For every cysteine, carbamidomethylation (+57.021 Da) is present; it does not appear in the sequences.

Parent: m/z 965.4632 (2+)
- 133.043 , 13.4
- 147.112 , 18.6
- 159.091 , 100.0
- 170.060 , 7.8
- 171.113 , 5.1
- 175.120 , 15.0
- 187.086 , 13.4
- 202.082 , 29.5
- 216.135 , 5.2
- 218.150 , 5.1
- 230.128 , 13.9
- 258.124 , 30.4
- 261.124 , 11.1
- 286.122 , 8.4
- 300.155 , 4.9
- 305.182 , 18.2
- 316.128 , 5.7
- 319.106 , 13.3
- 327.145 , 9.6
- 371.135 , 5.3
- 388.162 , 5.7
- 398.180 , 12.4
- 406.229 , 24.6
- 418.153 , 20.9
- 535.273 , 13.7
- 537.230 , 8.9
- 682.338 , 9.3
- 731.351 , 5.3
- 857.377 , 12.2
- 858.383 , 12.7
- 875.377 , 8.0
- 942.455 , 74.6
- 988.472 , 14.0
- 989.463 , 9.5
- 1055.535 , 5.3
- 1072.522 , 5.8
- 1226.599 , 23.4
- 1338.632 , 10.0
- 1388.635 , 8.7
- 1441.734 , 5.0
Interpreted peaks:
* 133.043 = Imm-C(cam)
* 147.112 = y(1)
* 159.091 = Imm-W
* 216.135 = internal SK
* 218.150 = y(2)
* 230.128 = a(2)
* 258.124 = b(2)
* 261.124 = internal PY
* 305.182 = y(3)
* 319.106 = internal CAS
* 406.229 = y(4)
* 418.153 = b(3)
* 535.273 = y(5)
* 537.230 = internal PYFE
* 682.338 = y(6)
* 857.377 = b(8)-H2O
* 858.383 = b(8)-H2O 13C
* 875.377 = b(8)
* 942.455 = y(8)
* 988.472 = b(9)
* 1055.535 = y(9)
* 1226.599 = y(11)
* 1441.734 = y(13)
Possible peptides:
1. AWCASKGNIPYFETSAK, probability 99%
Elemental formula: C87H128N22O26S
Monoisotopic mass: 1928.9091 Da
Cleavages seen: 12 of 16
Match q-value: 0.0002
Precursor neutral mass: 1928.912 Da
Order not shown by the fragments: A1-W2, S5-K6, G7-N8, P10-Y11

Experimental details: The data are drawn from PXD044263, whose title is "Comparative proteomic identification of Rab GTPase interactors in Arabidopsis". Origin (species): Arabidopsis thaliana. Recorded for this sample: strain: Col-0; material: roots; treatment: naphthyl acetic acid; dose: 5 µM; time: 3 days after treatment (17 days growth); medium: 0.3x Murashige and Skoog, 1% sucrose, liquid; extract: anti-GFP co-immunoprecipitation of crosslinked microsomes. Digested with trypsin. MS instrument: Q Exactive.